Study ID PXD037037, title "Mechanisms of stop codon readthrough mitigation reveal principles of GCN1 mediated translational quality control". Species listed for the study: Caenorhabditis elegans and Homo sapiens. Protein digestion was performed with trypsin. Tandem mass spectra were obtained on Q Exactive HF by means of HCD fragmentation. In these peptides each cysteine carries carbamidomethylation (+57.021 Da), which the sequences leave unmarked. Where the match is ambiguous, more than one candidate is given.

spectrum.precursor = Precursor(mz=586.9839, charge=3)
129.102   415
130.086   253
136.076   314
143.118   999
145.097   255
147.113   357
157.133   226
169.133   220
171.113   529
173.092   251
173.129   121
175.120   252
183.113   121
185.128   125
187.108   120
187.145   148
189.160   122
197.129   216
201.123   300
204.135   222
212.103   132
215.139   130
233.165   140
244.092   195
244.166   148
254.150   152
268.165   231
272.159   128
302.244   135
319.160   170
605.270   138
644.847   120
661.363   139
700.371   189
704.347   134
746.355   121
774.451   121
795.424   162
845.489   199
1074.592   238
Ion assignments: y1 = 147.113; y2 = 204.135; y3 = 319.160; y6 = 661.363; y7 = 774.451; y8 = 845.489; y10 = 1074.592; y12++ = 644.847; b2 = 171.113; b3 = 272.159; y1-H2O = 129.102; y1-NH3 = 130.086; y2-NH3 = 187.108; b3-H2O = 254.150; a2 = 143.118; a3 = 244.166; internal TA-CO = 145.097; internal AL-CO = 157.133; internal TA = 173.092; internal VT-CO = 173.129; internal VT-H2O = 183.113; internal AL = 185.128; internal VT = 201.123; internal QD = 244.092
Match: AVTAQDVTQALSRVN[+0.9840]GK [very high]
Precursor mass error: +1.5 ppm | Matched intensity: 68% | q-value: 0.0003 | Organism: Caenorhabditis elegans | Precursor neutral mass: 1757.930 Da | Order taken from the database: A1-V2, A4-Q5, D6-V7, T8-Q9, S12-V14